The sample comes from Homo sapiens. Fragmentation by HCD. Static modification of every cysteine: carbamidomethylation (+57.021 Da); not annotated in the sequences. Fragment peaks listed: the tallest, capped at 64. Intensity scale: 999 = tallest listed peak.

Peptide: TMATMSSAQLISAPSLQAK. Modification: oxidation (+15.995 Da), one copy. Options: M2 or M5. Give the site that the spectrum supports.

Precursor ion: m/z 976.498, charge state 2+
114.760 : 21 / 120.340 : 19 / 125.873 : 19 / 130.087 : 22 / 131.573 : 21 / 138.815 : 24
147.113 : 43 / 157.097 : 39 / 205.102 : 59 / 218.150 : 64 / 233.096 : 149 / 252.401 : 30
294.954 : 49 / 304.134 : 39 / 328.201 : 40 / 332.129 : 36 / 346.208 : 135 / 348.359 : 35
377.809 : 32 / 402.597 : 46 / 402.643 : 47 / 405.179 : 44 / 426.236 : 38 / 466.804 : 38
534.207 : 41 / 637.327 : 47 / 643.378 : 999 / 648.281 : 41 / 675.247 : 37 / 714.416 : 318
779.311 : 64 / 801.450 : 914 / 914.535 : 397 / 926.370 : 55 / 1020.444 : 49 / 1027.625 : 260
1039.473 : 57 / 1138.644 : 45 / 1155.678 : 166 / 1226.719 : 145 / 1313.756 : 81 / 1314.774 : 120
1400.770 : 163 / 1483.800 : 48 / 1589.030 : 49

M5 is the site: TMATM[Oxidation]SSAQLISAPSLQAK. Localization to M5 is in line with b2 at 233.096, b3 at 304.134 and b4 at 405.179; localization to M2 is not.

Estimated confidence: firm
Fragment assignments: 130.087: y1-NH3; 147.113: y1; 205.102: a2; 218.150: y2; 233.096: b2; 304.134: b3; 328.201: y3-H2O; 346.208: y3; 405.179: b4; 426.236: internal PSLQ; 534.207: b5-H2O; 643.378: y6; 714.416: y7; 779.311: b8-H2O; 801.450: y8; 914.535: y9; 1020.444: b10-H2O; 1027.625: y10; 1138.644: y11-NH3; 1155.678: y11; 1226.719: y12; 1313.756: y13; 1400.770: y14